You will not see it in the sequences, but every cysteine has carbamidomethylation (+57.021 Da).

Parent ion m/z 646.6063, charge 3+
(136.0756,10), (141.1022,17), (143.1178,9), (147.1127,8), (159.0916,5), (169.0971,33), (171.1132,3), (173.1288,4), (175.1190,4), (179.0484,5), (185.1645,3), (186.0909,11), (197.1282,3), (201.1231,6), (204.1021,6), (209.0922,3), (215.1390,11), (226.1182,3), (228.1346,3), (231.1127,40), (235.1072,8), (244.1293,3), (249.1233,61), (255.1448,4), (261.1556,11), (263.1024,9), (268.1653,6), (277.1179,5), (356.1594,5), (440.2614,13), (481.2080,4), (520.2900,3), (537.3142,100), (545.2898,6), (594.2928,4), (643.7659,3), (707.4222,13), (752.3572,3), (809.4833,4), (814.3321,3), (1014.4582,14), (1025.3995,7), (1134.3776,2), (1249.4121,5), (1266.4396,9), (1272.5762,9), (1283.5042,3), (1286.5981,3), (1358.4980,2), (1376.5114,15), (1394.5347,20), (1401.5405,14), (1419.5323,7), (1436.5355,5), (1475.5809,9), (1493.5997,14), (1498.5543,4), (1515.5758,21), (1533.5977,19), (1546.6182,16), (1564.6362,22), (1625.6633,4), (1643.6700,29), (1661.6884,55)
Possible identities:
#1 EFPAVPYSAWDFNDNK plus a calcium ion in place of two protons (+37.947 Da), site not determined - 30%
Neutral mass: 1936.797 Da
Peak identities:
ion	m/z
imm. Y	136.0756
y1	147.1127
imm. W	159.0916
y2-NH3	244.1293
a2	249.1233
y2	261.1556
internal PAV	268.1653
b2	277.1179
b3-H2O	356.1594
b11-H2O	1283.5042
y11-H2O	1376.5114
y11	1394.5347
y12-H2O	1475.5809
y12	1493.5997
y13-H2O	1546.6182
y13	1564.6362
y14-H2O	1643.6700
y14	1661.6884

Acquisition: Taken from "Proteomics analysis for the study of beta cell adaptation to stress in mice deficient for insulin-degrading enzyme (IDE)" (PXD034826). The specimen is from Mus musculus. Sample conditions: strain: NOD; material: pancreatic islets. The digestion used trypsin. Acquisition instrument: timsTOF. The peak lists were processed by MaxQuant, which moves fragments of known charge to their 1+ m/z.